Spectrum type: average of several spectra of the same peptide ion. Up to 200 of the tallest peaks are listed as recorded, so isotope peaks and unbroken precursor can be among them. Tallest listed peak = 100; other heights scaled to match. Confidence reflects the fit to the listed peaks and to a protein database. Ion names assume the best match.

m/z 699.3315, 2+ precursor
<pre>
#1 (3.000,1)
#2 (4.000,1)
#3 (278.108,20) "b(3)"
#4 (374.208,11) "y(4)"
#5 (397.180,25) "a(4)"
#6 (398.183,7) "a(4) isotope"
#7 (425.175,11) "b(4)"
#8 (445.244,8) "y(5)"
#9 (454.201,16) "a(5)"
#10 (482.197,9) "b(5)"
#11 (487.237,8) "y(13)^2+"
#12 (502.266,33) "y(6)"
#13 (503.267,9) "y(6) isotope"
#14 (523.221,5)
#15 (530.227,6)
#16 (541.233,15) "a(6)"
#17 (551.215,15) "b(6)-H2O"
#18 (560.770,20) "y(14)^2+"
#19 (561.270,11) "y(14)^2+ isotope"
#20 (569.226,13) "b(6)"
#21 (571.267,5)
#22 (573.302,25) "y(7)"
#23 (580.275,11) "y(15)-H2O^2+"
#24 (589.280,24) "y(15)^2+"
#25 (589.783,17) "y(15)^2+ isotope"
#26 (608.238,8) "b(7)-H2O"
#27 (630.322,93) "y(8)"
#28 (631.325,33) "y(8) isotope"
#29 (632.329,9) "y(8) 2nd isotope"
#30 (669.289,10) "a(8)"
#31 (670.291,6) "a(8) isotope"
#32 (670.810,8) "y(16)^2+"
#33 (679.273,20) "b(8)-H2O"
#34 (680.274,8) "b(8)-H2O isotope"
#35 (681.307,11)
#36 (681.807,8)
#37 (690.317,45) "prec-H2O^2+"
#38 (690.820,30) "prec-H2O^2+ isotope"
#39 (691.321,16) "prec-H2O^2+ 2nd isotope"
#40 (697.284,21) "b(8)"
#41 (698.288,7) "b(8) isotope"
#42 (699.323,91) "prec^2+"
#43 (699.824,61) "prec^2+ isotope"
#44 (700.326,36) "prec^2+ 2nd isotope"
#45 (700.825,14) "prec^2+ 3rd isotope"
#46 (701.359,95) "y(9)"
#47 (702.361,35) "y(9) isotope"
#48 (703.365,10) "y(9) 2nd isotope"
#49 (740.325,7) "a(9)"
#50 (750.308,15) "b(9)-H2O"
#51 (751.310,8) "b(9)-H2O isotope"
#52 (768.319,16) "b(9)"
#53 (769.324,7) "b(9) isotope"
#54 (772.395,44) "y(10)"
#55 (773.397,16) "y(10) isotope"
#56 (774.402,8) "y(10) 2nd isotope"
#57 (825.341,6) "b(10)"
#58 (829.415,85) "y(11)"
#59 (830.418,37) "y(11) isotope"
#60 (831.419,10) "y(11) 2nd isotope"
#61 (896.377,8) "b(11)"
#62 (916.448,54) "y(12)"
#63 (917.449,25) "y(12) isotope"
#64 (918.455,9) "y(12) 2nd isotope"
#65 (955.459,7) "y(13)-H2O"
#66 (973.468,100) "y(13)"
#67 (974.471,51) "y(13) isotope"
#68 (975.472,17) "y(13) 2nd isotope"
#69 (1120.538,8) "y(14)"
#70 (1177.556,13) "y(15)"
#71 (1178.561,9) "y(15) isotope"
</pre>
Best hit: GYGFGSGAAGAGAGAAR
ID confidence: secure
Mods: none | Elemental formula: C59H88N20O20 | Calculated monoisotopic mass: 1396.6484 Da | Bonds covered: 13 of 16 | Residues whose order the peaks leave open: G14-R17

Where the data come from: Species: Zea mays. Fragmentation was carried out by CID.